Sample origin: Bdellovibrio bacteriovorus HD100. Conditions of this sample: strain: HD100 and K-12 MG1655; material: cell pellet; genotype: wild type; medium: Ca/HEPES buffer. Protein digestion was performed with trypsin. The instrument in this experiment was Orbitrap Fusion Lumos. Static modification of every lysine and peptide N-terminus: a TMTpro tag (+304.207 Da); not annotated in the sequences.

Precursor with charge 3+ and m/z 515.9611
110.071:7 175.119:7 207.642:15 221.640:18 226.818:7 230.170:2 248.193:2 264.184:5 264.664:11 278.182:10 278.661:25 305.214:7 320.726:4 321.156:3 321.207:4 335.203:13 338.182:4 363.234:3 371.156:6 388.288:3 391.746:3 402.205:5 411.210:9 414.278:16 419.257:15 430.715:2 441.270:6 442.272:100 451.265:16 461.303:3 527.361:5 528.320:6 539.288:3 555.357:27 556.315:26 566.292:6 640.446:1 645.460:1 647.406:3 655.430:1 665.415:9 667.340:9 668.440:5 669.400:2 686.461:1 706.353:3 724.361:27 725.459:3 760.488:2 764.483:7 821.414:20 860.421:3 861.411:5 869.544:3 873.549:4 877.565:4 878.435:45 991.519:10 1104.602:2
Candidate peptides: {"HLLGPGTDIYR": "very high, 99%"}
Mods: only the fixed ones
Molecular formula: C64[13C]7H113N17[15N]2O19
Mass error: -1.4 ppm
Explained intensity: 67%
Interpreted peaks: 110.07 (H immonium), 175.12 (y1+), 221.64 (b1++), 278.18 (b2++), 305.21 (cleaved tag), 321.16 (y2-NH3+), 338.18 (y2+), 363.23 (b4++), 371.16 (internal PGTD), 402.21 (y7-H2O++), 411.21 (y7++), 414.28 (a1+), 430.72 (y8-H2O++), 442.27 (b1+), 451.27 (y3+), 527.36 (a2+), 555.36 (b2+), 566.29 (y4+), 640.45 (a3+), 667.34 (y5+), 668.44 (b3+), 706.35 (y6-H2O+), 724.36 (y6+), 725.46 (b4+), 821.41 (y7+), 860.42 (y8-H2O+), 861.41 (y8-NH3+), 878.44 (y8+), 991.52 (y9+), 1104.60 (y10+)
Probably mixed in: NHLIVKDV, charge 3, m/z 515.99; its peaks: 556.32 (b2+), 665.42 (y3+), 669.40 (b3+), 764.48 (y4+), 877.57 (y5+)